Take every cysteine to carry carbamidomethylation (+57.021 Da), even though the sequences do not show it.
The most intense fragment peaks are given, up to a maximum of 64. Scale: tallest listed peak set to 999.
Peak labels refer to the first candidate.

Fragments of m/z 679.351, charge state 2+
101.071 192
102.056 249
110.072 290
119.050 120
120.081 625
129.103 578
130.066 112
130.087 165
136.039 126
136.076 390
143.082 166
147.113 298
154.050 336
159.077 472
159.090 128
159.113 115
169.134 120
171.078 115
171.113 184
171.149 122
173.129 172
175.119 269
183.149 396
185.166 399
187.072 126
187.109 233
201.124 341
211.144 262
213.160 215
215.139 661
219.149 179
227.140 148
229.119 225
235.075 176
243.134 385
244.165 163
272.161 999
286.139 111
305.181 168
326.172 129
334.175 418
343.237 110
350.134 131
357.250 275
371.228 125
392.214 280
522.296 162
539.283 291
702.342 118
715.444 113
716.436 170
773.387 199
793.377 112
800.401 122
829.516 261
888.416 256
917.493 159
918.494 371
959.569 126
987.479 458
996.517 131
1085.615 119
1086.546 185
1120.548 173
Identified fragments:
147.113  y1 +K
305.181  y3 +GT
392.214  y4 +S
539.283  y5 +F
702.342  y6 +Y
773.387  y7 +A
888.416  y8 +D
987.479  y9 +V
1086.546  y10 +V
159.077  b2 +TG
272.161  b3 +L
371.228  b4 +V
129.103  y1-H2O
130.087  y1-NH3
244.165  a3
343.237  a4
286.139  internal VDA
350.134  internal DAY
120.081  imm F
136.076  imm Y
Proposed sequence: TGLVVDAYFSGTK (0.99)
Modified residues: none; Molecular formula: C62H96N14O20; Intensity explained: 39%; Bond coverage: 10 of 12; Protein's organism: Bordetella bronchiseptica; Residues the ladder does not order: T1-G2, G11-T12

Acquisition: The analysed material came from Bordetella bronchiseptica. The sample: material: cells; medium: Stainer-Scholte medium. The digest was prepared with trypsin. The instrument was Q Exactive.